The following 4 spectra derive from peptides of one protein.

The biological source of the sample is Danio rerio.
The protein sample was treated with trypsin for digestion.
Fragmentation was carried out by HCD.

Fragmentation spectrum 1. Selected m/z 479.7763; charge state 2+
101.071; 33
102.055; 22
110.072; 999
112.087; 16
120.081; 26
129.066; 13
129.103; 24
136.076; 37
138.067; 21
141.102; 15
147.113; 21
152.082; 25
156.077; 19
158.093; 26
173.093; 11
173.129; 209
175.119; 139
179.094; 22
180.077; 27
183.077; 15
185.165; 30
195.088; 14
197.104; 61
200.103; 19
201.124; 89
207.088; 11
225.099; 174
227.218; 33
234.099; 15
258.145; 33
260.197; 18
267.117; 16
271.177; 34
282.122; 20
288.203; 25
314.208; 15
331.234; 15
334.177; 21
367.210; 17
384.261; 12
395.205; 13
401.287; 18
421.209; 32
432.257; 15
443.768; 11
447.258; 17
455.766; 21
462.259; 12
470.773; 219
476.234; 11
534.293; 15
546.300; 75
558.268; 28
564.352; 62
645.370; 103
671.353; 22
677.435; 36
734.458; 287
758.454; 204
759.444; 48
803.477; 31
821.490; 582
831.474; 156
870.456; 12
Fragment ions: 110.07 = imm H, 112.09 = imm R-NH3, 136.08 = imm Y, 158.09 = y1-NH3+, 175.12 = y1+, 197.10 = a2+, 207.09 = b2-H2O+, 225.10 = b2+, 258.15 = int(SGI), 271.18 = y2-NH3+, 282.12 = b3+, 288.20 = y2+, 334.18 = int(GIY), 367.21 = a4+, 384.26 = y3-NH3+, 395.21 = b4+, 401.29 = y3+, 421.21 = int(SGIY), 447.26 = int(GIYI), 470.77 = parent-H2O++, 558.27 = b5+, 564.35 = y4+, 671.35 = b6+, 677.44 = y5+, 734.46 = y6+, 803.48 = y7-H2O+, 821.49 = y7+
Call: HSGIYILR
P(correct): 0.99

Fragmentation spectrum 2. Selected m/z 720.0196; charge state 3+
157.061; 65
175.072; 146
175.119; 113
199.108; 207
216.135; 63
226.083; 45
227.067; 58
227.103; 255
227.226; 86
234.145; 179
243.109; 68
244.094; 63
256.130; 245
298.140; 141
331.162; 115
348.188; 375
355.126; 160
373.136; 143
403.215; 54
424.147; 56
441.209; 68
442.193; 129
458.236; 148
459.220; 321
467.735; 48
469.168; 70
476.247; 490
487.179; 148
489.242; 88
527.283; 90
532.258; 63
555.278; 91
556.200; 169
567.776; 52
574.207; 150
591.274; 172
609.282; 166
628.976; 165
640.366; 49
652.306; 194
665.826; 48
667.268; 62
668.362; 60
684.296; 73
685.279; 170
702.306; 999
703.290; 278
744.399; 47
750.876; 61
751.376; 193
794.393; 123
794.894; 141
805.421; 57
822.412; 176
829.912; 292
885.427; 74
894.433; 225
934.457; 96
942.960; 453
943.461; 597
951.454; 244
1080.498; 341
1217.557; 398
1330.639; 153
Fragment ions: 157.06 = b2-H2O+, 175.07 = b2+, 175.12 = y1+, 256.13 = b3-H2O+, 298.14 = int(PEA), 442.19 = int(PEASG), 489.24 = y4+, 555.28 = int(PEASGL), 609.28 = y10++, 628.98 = y17+++, 652.31 = y5+, 665.83 = y11++, 750.88 = y13++, 751.38 = y6+, 794.39 = y14++, 794.89 = y14++ isotope, 822.41 = y7+, 829.91 = y15++, 885.43 = y16-H2O++, 894.43 = y16++, 942.96 = y17++, 943.46 = y17++ isotope, 951.45 = y8+, 1080.50 = y9+, 1217.56 = y10+, 1330.64 = y11+
Call: SSVPEASGLLHEEAVYANER
P(correct): 0.99

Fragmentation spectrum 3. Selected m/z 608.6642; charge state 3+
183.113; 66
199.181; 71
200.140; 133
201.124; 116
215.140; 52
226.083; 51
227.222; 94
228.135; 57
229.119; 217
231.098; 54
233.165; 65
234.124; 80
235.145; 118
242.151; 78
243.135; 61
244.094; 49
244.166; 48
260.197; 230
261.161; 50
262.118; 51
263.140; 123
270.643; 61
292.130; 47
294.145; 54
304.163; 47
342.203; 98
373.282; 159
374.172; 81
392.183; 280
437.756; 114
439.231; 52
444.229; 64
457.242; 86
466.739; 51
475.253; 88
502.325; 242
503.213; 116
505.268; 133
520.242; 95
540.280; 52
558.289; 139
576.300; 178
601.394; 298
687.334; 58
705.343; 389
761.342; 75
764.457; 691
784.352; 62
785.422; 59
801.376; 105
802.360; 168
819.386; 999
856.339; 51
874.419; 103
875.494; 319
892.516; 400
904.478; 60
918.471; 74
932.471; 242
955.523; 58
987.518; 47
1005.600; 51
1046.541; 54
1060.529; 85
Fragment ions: 200.14 = int(NI-CO), 201.12 = int(VE-CO), 215.14 = int(EI-CO), 226.08 = int(EN-H2O), 228.14 = int(NI), 229.12 = int(VE), 231.10 = int(TE), 235.15 = int(YV-CO), 242.15 = int(IQ), 243.14 = int(EI), 244.09 = int(EN), 260.20 = y2+, 263.14 = int(YV), 292.13 = int(QY), 342.20 = int(VEI), 373.28 = y3+, 374.17 = int(YVE-H2O), 392.18 = int(YVE), 437.76 = y7-H2O++, 457.24 = b5-H2O+, 466.74 = b9++, 475.25 = b5+, 502.33 = y4+, 505.27 = int(YVEI), 520.24 = int(QYVE), 558.29 = b6-H2O+, 576.30 = b6+, 601.39 = y5+, 687.33 = b7-H2O+, 705.34 = b7+, 764.46 = y6+, 801.38 = b8-H2O+, 802.36 = b8-NH3+, 819.39 = b8+, 875.49 = y7-NH3+, 892.52 = y7+, 904.48 = a9+, 932.47 = b9+, 1005.60 = y8+, 1060.53 = b10+
Call: KGSTTTENIQYVEILK
P(correct): 0.99

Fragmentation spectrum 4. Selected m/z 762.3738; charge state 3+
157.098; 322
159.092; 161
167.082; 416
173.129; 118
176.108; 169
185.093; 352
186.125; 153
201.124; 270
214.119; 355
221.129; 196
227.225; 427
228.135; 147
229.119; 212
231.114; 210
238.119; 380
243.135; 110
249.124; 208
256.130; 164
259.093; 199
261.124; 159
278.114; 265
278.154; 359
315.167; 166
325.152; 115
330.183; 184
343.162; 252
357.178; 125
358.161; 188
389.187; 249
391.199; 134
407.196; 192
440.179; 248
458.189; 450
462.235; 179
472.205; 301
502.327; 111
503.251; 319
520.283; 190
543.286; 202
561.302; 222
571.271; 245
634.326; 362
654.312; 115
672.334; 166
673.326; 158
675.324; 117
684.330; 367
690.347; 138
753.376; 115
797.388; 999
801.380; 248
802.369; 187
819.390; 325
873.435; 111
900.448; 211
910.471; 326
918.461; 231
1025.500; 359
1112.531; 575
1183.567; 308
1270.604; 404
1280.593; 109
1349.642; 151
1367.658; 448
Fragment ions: 157.10 = int(PS-CO), 167.08 = int(PS-H2O), 173.13 = int(TV-CO), 185.09 = int(PS), 186.13 = int(VN-CO), 201.12 = int(TV), 214.12 = int(VN), 221.13 = a2+, 228.14 = int(NI), 229.12 = int(VE), 231.11 = b2-H2O+, 238.12 = int(PSA-H2O), 243.14 = int(IE), 249.12 = b2+, 256.13 = int(PSA), 259.09 = int(EE), 261.12 = y2-NH3+, 278.11 = int(YN), 278.15 = y2+, 315.17 = int(TVN), 325.15 = int(NVE-H2O), 330.18 = b3-H2O+, 343.16 = int(NVE), 357.18 = int(NIE), 358.16 = int(VEE), 389.19 = y3-H2O+, 391.20 = int(IYN), 407.20 = y3+, 458.19 = int(PSASD), 462.24 = b4+, 472.21 = int(NVEE), 503.25 = y4-NH3+, 520.28 = y4+, 561.30 = b5+, 571.27 = int(PSASDI), 634.33 = y5+, 672.33 = b6-H2O+, 673.33 = b6-NH3+, 675.32 = y12-H2O++, 684.33 = y12++, 690.35 = b6+, 797.39 = y6+, 801.38 = b7-H2O+, 802.37 = b7-NH3+, 819.39 = b7+, 900.45 = b8-H2O+, 910.47 = y7+, 918.46 = b8+, 1025.50 = y8+, 1112.53 = y9+, 1183.57 = y10+, 1270.60 = y11+, 1349.64 = y12-H2O+, 1367.66 = y12+
Call: FTVNVEEVPSASDIYNIEMK
P(correct): 0.99

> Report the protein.
Uncharacterized protein wu:fi37e09 isoform X1 (wu:fi37e09, A0A8M1RI06).

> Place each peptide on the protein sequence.
KGSTTTENIQYVEILK (56-71), HSGIYILR (92-99), FTVNVEEVPSASDIYNIEMK (111-130), SSVPEASGLLHEEAVYANER (371-390).

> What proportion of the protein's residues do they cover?
They account for 64 of the protein's 394 residues (16%).